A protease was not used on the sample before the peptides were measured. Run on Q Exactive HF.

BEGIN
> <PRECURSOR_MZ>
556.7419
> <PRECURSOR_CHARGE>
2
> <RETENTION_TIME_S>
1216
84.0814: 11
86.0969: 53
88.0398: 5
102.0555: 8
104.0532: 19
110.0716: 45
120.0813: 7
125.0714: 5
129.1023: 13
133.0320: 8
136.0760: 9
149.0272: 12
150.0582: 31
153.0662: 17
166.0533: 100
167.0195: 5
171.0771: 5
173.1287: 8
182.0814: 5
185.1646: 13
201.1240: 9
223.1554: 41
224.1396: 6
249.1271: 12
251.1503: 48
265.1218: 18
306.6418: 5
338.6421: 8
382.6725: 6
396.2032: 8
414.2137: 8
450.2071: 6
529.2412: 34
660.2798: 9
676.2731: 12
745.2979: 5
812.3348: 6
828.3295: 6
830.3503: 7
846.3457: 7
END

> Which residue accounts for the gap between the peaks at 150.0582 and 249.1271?
The spacing of 99.0689 matches valine (V), whose residue mass is 99.0684.

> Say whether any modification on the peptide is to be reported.
Yes, it has oxidation on M5.

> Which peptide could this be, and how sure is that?
1. HIYDM[Oxidation]STVM: highly likely, 95%

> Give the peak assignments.
L/I immonium 86.0969 | D immonium 88.0398 | M immonium 104.0532 | H immonium 110.0716 | Y immonium 136.0760 | y1 150.0582 | TV-CO internal 173.1287 | TV internal 201.1240 | a2 223.1554 | y2 249.1271 | b2 251.1503 | b4 2+ 265.1218 | b5 2+ 338.6421 | b3-H2O 396.2032 | b3 414.2137 | b4 529.2412 | b5 676.2731 | b6-H2O 745.2979 | b7-H2O 846.3457

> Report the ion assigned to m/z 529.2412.
That's b4 at m/z 529.2412, in other words the first 4 residues (HIYD), charge 1+.

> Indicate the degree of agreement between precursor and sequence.
The computed m/z is 556.7412; the error is therefore +1.3 ppm.